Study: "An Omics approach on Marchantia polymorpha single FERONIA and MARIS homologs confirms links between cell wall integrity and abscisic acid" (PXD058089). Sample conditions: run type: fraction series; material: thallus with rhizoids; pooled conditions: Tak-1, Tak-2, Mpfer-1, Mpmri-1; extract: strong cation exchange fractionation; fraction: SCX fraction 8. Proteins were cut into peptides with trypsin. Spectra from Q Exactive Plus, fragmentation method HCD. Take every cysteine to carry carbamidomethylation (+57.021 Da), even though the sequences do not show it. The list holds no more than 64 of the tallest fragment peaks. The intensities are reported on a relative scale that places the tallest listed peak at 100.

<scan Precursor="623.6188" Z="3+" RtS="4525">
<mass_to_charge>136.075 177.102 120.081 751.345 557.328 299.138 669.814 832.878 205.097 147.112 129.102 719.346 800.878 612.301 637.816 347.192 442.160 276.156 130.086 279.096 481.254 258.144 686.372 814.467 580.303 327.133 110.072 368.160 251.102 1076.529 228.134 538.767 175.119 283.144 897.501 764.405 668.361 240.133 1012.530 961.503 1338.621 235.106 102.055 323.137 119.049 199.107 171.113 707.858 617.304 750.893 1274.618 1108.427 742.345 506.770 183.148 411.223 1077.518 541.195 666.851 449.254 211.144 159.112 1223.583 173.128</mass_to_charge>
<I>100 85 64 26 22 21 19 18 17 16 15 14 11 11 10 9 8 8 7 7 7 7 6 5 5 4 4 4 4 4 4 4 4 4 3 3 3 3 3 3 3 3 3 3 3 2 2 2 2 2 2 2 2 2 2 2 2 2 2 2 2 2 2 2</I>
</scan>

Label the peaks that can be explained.
102.06 imm. E, 120.08 imm. F, 129.10 y1-H2O, 130.09 y1-NH3, 136.08 imm. Y, 147.11 y1, 177.10 a2, 183.15 PL-CO internal, 205.10 b2, 211.14 PL internal, 251.10 YD-CO internal, 258.14 y2-H2O, 276.16 y2, 279.10 YD internal, 299.14 YY-CO internal, 327.13 YY internal, 347.19 y3, 368.16 b3, 411.22 EPLA internal, 442.16 YYD internal, 449.25 y8-CH4SO^2+, 481.25 y8^2+, 506.77 y9-CH4SO^2+, 538.77 y9^2+, 541.20 YDFD internal, 557.33 y5, 580.30 y10-CH4SO^2+, 612.30 y10^2+, 637.82 y11-CH4SO^2+, 668.36 y6-H2O, 669.81 y11^2+, 686.37 y6, 719.35 y12-CH4SO^2+, 742.35 y12-H2O^2+, 751.35 y12^2+, 800.88 y13-CH4SO^2+, 814.47 y7, 832.88 y13^2+, 897.50 y8-CH4SO, 961.50 y8, 1012.53 y9-CH4SO, 1076.53 y9, 1274.62 y11-CH4SO, 1338.62 y11

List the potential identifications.
#1 GFYYDFDM(ox)KEPLAEK (confidence 99%)

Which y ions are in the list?
y1, y2, y3, y5, y6, y7, y8, y9, y10, y11, y12 and y13.

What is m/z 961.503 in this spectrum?
m/z 961.503 is assigned as y8, that is, the last 8 residues (MKEPLAEK), charge 1+.

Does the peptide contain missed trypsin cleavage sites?
The chain stayed uncut after K9, which makes 1.